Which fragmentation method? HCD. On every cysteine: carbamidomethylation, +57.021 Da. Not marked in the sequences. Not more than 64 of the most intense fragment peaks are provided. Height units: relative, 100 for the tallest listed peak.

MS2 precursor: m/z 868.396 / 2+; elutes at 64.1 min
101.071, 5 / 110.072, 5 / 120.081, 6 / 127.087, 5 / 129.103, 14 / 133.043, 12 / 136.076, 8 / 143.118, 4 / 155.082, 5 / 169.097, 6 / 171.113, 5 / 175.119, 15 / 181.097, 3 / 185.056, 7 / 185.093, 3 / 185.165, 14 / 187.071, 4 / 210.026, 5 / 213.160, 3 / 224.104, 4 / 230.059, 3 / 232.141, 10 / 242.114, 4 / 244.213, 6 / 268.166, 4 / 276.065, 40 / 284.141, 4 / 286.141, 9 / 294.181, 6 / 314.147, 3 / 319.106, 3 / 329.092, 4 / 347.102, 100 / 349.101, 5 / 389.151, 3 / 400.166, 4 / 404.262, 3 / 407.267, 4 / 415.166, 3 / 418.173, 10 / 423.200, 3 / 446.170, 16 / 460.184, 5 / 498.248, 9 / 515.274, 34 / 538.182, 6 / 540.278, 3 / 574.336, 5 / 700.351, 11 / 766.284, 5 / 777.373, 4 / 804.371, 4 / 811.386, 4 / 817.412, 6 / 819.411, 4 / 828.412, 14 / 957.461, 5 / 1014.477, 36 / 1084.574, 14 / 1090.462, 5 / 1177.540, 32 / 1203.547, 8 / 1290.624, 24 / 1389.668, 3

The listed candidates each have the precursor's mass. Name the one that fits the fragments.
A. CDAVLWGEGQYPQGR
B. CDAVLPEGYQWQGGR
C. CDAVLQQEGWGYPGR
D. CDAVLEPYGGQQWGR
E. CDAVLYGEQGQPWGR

The answer is E. Count the b and y ions that match: 8 for A, 8 for B, 8 for C, 8 for D and 12 for E.

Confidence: 99%
Explained peaks: y1 175.119 | y2 232.141 | y4 515.274 | y6 700.351 | y7 828.412 | y8 957.461 | y9 1014.477 | y10 1177.540 | y11 1290.624 | b2 276.065 | b3 347.102 | b4 446.170 | y4-NH3 498.248 | y7-NH3 811.386 | b3-H2O 329.092 | a1 133.043 | a3 319.106 | a4 418.173 | int. AV-CO 143.118 | int. AV 171.113 | int. VL-CO 185.165 | int. DA 187.071 | int. VL 213.160 | int. PW 284.141 | int. DAV 286.141 | int. QGQ 314.147 | Q immonium 101.071 | Y immonium 136.076